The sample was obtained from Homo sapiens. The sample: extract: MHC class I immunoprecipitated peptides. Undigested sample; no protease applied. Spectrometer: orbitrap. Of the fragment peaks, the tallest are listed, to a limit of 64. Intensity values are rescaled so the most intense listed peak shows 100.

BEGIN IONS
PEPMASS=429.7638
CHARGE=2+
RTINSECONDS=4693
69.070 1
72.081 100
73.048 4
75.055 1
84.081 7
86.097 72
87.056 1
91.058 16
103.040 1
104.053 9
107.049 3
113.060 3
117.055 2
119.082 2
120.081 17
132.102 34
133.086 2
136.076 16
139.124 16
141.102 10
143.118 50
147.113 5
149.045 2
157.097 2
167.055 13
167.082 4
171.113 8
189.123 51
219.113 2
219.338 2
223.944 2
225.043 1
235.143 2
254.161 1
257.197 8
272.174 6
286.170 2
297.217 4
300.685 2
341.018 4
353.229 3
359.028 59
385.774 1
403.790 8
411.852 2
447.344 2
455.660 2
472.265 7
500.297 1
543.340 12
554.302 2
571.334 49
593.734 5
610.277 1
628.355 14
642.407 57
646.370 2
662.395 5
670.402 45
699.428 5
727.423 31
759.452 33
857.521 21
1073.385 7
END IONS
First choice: VPRFAVGI
Confidence in the match: very strong
Close rivals: n/a
Modified residues: none; Formula: C41H67N11O9; Monoisotopic mass: 857.5123 Da; Cleavages seen: 7 of 7; Species: Homo sapiens
Identified fragments: 132.102 y1 +I, 189.123 y2 +G, 662.395 y6, 759.452 y7 +P, 353.229 b3 +VPR, 500.297 b4 +F, 571.334 b5 +A, 286.170 b5^2, 670.402 b6 +V, 727.423 b7 +G, 171.113 y2-H2O, 554.302 b5-NH3, 543.340 a5, 642.407 a6, 699.428 a7, 157.097 internal VG, 219.113 internal FA, 254.161 internal PR, 472.265 internal PRFA, 628.355 internal PRFAVG, 72.081 Imm-V, 86.097 Imm-L/I, 120.081 Imm-F